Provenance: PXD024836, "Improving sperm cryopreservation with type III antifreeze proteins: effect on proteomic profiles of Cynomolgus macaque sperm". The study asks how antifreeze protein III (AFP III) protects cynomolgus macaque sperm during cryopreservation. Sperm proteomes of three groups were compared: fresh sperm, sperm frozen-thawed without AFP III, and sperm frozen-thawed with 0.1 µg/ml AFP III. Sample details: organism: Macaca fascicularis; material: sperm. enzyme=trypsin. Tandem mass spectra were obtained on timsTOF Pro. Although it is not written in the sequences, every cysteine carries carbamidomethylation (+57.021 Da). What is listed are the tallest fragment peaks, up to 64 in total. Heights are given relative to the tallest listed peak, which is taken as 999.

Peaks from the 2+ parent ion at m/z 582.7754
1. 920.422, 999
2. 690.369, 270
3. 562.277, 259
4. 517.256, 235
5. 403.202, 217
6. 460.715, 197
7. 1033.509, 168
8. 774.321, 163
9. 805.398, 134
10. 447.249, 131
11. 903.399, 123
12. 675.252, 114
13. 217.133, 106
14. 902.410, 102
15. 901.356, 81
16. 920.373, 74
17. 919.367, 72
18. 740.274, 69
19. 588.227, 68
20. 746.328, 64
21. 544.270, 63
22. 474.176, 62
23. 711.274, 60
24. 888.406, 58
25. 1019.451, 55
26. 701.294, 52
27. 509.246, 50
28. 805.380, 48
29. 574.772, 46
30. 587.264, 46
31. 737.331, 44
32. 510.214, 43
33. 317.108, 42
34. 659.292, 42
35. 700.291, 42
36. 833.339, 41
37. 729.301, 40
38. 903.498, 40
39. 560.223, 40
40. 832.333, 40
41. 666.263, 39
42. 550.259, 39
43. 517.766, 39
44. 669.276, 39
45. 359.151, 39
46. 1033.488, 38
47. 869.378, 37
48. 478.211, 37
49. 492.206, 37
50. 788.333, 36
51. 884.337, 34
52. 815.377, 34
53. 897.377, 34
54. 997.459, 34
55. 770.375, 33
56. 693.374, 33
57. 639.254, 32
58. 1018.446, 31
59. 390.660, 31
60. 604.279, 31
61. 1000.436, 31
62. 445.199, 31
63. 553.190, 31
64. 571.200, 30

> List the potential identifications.
MLDDKDNSVK
Posterior probability: 0.99

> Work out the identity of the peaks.
- a2, 217.133
- internal DNS, 317.108
- internal DDK, 359.151
- y7(2+), 403.202
- internal KDNS, 445.199
- y4, 447.249
- y8(2+), 460.715
- internal DDKD, 474.176
- y9(2+), 517.256
- y5-H2O, 544.270
- y5, 562.277
- y6, 690.369
- b6-H2O, 700.291
- y7, 805.398
- b7, 832.333
- b7 13C, 833.339
- b8-H2O, 901.356
- y8-H2O, 902.410
- y8-NH3, 903.399
- b8, 919.367
- b8 13C, 920.373
- y8, 920.422
- b9-H2O, 1000.436
- b9, 1018.446
- y9, 1033.509

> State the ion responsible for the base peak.
That peak, m/z 920.422, is y8: the last 8 residues (DDKDNSVK), charge 1+.

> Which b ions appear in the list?
b7, b8 and b9.

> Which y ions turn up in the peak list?
y4, y5, y6, y7, y8 and y9.

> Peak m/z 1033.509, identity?
Ion: y9. m/z: 1033.509. Corresponds to the last 9 residues (LDDKDNSVK), charge 1+.